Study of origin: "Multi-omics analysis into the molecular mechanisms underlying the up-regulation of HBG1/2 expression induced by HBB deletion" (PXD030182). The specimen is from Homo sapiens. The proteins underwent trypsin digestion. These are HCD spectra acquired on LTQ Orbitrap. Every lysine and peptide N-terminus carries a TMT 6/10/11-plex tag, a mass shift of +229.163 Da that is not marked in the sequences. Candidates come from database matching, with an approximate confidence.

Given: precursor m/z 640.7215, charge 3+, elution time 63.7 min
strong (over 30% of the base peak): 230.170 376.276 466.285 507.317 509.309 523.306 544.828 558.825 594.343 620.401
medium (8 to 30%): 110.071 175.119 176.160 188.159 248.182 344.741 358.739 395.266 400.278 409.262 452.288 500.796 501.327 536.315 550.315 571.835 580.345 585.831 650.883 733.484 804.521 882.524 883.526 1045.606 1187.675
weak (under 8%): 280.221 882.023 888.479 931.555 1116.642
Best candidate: KETNNAAIIMK
Certainty: 99%
Next best: nothing close
Modifications: only the fixed ones
Chemical formula: C76[13C]12H153N18[15N]3O23S
Matched intensity: 69%
Bond coverage: 9 of 10
Organism: Homo sapiens
Measured neutral mass: 1919.143 Da
Peak identities: 523.306 (b5^2+), 558.825 (b6^2+), 230.170 (cleaved tag), 594.343 (b7^2+), 507.317 (y2), 376.276 (y1), 620.401 (y3), 466.285 (b4^2+), 733.484 (y4), 804.521 (y5), 1187.675 (b7), 358.739 (b2^2+), 585.831 (b7-17^2+), 650.883 (b8^2+), 550.315 (b6-17^2+), 409.262 (b3^2+), 1045.606 (b5), 1116.642 (b6), 931.555 (b4)